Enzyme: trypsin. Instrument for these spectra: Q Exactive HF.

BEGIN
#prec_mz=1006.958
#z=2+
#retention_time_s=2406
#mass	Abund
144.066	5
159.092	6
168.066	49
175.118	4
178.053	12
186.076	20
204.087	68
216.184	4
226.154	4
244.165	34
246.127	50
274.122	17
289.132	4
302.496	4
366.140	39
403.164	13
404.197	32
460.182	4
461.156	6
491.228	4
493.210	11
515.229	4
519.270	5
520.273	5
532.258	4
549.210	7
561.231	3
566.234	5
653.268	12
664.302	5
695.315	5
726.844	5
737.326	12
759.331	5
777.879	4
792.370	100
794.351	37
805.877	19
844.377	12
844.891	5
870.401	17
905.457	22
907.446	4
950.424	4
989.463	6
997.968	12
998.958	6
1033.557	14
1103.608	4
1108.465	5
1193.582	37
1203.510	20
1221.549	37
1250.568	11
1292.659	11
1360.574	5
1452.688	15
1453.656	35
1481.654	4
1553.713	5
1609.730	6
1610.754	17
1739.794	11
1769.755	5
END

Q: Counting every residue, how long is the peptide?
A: A total of 16 residues.

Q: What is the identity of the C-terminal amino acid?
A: Lysine, K.

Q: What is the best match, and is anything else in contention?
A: C(cam)IEGTC(cam)VC(cam)KLPYQC(cam)PK
Probability: 0.99

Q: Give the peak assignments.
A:
ion	m/z
y2-H2O	226.154
y2	244.165
a2	246.127
b2	274.122
C(cam)K internal	289.132
b3	403.164
y3	404.197
b4	460.182
y4-NH3	515.229
y4	532.258
PYQC(cam) internal	549.210
b5	561.231
y5	695.315
y11++	726.844
y6	792.370
y13++	805.877
y14++	870.401
y7	905.457
parent-H2O++	997.968
y8	1033.557
b9	1108.465
y9	1193.582
b10	1221.549
y10	1292.659
y11	1452.688
b12	1481.654
y12	1553.713
b13	1609.730
y13	1610.754
y14	1739.794
b14	1769.755

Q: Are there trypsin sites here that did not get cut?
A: The sequence shows 1: after K9.

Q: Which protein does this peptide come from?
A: Complement factor I (CFI, P05156), residues 54 to 69.